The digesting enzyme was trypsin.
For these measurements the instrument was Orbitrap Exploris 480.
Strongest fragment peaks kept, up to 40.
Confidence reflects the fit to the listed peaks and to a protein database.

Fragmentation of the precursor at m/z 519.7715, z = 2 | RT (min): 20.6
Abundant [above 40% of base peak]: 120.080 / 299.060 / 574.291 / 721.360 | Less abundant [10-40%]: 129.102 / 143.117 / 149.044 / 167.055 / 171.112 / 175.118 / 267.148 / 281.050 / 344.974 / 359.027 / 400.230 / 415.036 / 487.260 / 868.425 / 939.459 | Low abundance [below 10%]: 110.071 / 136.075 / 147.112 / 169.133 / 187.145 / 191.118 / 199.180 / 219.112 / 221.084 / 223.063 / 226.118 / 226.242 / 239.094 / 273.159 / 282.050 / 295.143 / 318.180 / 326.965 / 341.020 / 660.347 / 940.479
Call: VAFFSSGPAR
Probability correct: 99%
Not ruled out: n/a
Modifications: none; Calculated monoisotopic mass: 1037.5294 Da; Precursor mass error: -0.9 ppm; Matched intensity: 57%; Bonds covered: 7 of 9
What each peak is: immonium F (120.08), y6 (574.29), y7 (721.36), y8 (868.43), b2 (171.11), a2 (143.12), int FF-CO (267.15), y9 (939.46), y5 (487.26), y4 (400.23), y1 (175.12), b3 (318.18), int FF (295.14), int AF-CO (191.12), int AF (219.11), int GPA (226.12)